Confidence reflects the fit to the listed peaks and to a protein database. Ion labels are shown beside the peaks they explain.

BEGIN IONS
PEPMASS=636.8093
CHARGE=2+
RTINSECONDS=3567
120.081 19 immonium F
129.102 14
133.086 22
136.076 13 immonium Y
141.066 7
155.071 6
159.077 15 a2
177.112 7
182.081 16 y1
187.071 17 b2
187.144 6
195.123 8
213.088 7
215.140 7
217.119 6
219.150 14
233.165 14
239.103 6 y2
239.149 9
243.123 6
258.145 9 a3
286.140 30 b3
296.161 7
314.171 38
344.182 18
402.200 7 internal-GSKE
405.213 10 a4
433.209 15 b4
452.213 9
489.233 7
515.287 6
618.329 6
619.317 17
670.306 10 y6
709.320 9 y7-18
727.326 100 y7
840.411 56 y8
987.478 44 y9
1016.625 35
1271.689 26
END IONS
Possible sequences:
#1 GEVFIGSKESGY 0.99
Mods: none | Formula: C57H85N13O20 | Error: +0.5 ppm | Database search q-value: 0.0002 | From protein: Arf-GAP with dual PH domain-containing protein 1 (ADAP1, O75689) | Residues: 295-306 | Observed mass: 1271.604 Da

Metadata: In terms of species, the sample is from Homo sapiens. Conditions of this sample: material: primary tumor tissue (sigmoid colon); clinical group: colon adenocarcinoma; extract: HLA class I peptides (W6/32 immunoprecipitation). No protease was added before measurement. Which instrument? Orbitrap Ascend.